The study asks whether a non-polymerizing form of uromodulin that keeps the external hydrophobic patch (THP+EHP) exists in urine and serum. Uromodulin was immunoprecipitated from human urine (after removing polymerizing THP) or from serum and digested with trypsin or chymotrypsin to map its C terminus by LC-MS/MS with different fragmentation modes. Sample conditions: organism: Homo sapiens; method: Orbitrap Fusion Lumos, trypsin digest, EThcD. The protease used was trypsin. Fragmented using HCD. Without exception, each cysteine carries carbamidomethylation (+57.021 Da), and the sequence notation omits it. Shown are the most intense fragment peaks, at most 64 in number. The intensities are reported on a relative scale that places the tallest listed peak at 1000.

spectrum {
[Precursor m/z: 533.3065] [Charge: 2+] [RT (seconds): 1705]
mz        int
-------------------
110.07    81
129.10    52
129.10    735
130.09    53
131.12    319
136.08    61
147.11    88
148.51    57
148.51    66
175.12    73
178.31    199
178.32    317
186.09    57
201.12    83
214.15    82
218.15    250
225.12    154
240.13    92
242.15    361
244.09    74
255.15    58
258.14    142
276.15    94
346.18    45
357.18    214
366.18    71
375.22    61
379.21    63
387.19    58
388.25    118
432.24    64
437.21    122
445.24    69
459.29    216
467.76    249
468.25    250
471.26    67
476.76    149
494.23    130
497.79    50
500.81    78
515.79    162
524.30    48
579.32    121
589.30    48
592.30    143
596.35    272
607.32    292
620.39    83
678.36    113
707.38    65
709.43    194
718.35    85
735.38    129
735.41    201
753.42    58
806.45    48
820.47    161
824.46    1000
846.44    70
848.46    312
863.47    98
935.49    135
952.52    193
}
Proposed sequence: LQDLHAGLKA, probability 0.50; LQDLHAGIKA, probability 0.50
The I/L forms fit the peaks equally well.
Peak labels for the first candidate: y8 (824.46), b2 (242.15), b8 (848.46), b5 (607.32), y6 (596.35), y9-NH3++ (468.25), y2 (218.15), y9-H2O++ (467.76), y5 (459.29), b3 (357.18), y7 (709.43), y9 (952.52), a8 (820.47), b2-NH3 (225.12), y9++ (476.76), y9-NH3 (935.49), int. QDLH (494.23), b7 (735.38), int. DLHA (437.21), y6-NH3 (579.32), y4 (388.25), b6 (678.36), b7-NH3 (718.35), y2-NH3 (201.12), a2 (214.15), imm H (110.07), int. QD (244.09), int. DLH (366.18), a7 (707.38), int. LHAG (379.21), p-H2O++ (524.30), b5-H2O (589.30), y8-H2O (806.45)